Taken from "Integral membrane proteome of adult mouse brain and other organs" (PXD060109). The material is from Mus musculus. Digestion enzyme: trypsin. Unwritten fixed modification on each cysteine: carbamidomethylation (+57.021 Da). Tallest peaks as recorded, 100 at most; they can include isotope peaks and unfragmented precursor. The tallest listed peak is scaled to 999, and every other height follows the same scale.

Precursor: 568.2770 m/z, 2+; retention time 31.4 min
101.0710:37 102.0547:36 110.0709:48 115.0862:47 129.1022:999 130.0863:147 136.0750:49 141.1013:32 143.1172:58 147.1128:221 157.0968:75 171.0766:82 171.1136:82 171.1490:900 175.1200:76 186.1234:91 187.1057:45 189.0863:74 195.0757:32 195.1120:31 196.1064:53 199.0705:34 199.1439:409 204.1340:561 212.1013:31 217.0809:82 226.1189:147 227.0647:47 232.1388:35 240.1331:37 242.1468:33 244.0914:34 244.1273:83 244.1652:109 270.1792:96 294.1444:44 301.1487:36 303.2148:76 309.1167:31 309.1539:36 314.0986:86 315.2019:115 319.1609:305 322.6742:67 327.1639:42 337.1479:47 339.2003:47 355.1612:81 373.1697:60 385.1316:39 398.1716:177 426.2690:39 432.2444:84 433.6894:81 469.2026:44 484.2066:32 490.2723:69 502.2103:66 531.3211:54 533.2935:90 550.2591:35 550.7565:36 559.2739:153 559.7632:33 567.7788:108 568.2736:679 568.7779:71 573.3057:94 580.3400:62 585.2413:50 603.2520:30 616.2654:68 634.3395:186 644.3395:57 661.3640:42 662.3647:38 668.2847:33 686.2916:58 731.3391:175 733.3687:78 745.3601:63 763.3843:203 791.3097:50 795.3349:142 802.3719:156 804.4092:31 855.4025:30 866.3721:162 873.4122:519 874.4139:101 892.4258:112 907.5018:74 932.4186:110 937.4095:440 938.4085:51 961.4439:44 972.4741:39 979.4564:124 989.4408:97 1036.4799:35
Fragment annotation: 102.0547 [immonium E] | 129.1022 [a1] | 130.0863 [y1-NH3] | 147.1128 [y1] | 157.0968 [b1] | 186.1234 [y2-H2O] | 187.1057 [y2-NH3] | 189.0863 [SE-CO internal] | 199.0705 [SE-H2O internal] | 204.1340 [y2] | 217.0809 [SE internal] | 226.1189 [b2-H2O] | 244.1273 [b2] | 301.1487 [y3-H2O] | 319.1609 [y3] | 355.1612 [b3-H2O] | 373.1697 [b3] | 432.2444 [y4] | 484.2066 [b4-H2O] | 502.2103 [b4] | 533.2935 [y5] | 559.2739 [parent-H2O^2] | 559.7632 [parent-NH3^2] | 568.2736 [parent^2] | 568.7779 [parent^2+i] | 634.3395 [y6] | 686.2916 [b6-H2O] | 763.3843 [y7] | 892.4258 [y8] | 932.4186 [b8] | 961.4439 [y9-H2O] | 979.4564 [y9] | 989.4408 [b9]
Peptide call: [Formyl]-KSEETTIDGK [90%]
Mods: formylation on the N-terminus | Intensity explained: 45% | Cleavages seen: 9 of 9 | Organism: Mus musculus | Observed mass: 1134.539 Da | Order not fixed by the main ion series: none